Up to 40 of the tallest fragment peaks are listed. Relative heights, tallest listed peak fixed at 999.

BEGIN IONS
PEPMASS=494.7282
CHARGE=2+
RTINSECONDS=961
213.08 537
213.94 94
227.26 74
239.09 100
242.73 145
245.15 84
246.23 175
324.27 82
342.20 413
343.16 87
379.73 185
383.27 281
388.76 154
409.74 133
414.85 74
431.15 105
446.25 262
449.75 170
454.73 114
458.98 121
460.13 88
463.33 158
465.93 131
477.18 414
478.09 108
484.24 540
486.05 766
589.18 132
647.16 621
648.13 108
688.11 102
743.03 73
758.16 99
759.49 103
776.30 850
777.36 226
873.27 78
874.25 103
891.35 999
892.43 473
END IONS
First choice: PDEYTHAR (firm, 99%)
Modified residues: none; Molecular formula: C42H61N13O15; Calculated mass: 987.4410 Da; Error: +0.8 ppm; Bond coverage: 6 of 7; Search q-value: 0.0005; From protein: Guanosine import ATP-binding protein NupO (nupO, O05253); Species: Bacillus subtilis; Observed mass: 987.442 Da; Cleavage: one end was not made by the enzyme; Residues the ladder does not order: A7-R8
Annotated peaks: b2 213.08 | y4++ 242.73 | y2 246.23 | y5++ or b3-H2O 324.27 | b3 342.20 | y3 383.27 | y6++ 388.76 | y7++ 446.25 | y4 484.24 | parent-H2O++ 486.05 | y5 647.16 | y5 M+1 648.13 | b6 743.03 | y6 776.30 | y6 M+1 777.36 | y7-H2O 873.27 | y7 891.35 | y7 M+1 892.43

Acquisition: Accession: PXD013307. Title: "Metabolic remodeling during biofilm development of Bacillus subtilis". The material is from Bacillus subtilis subsp. subtilis NCIB 3610 = ATCC 6051 = DSM 10. Conditions of this sample: strain: NCIB 3610; material: pellicle biofilm cells; time: 32 h. Digest: trypsin. The method of fragmentation was HCD. Fragment m/z values are accurate only to about 0.5.